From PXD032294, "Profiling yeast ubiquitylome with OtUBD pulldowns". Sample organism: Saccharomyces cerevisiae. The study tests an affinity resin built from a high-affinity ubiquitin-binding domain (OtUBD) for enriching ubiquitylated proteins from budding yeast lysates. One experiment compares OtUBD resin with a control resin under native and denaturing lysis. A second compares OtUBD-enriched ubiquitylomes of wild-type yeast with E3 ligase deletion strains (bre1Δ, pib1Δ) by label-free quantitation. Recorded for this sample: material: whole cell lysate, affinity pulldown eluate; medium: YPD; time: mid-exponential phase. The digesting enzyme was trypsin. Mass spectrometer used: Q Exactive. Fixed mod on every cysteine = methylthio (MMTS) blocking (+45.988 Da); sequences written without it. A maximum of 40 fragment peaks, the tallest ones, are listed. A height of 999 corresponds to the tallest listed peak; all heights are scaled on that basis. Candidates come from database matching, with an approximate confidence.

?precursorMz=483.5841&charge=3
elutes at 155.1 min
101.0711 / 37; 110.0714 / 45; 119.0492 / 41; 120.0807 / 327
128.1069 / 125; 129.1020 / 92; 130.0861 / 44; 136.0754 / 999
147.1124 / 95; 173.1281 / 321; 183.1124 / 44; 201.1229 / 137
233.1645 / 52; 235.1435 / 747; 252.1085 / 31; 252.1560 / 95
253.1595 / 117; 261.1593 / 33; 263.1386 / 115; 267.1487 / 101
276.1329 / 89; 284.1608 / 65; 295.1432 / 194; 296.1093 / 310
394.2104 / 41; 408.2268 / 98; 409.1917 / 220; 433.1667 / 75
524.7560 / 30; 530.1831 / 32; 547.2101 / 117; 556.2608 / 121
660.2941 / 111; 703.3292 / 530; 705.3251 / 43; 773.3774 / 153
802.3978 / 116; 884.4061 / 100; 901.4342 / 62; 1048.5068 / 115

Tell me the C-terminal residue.
Lysine, i.e. K.

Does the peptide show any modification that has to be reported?
No modification to report.

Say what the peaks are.
Imm-Q (101.07); Imm-H (110.07); Imm-F (120.08); y1-H2O (129.10); y1-NH3 (130.09); y1 (147.11); a2 (173.13); b2-H2O (183.11); b2 (201.12); y2 (296.11); y3 (433.17); y8^2+ (524.76); y4-NH3 (530.18); y4 (547.21); y5 (660.29); y6 (773.38); y7-NH3 (884.41); y7 (901.43); y8 (1048.51)

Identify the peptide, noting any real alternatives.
{"VTSLFQLLNHCK": "near certain, 99%"}

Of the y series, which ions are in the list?
y1, y2, y3, y4, y5, y6, y7 and y8.

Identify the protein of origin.
DNA mismatch repair protein MSH2 (MSH2, P25847), residues 335 to 346.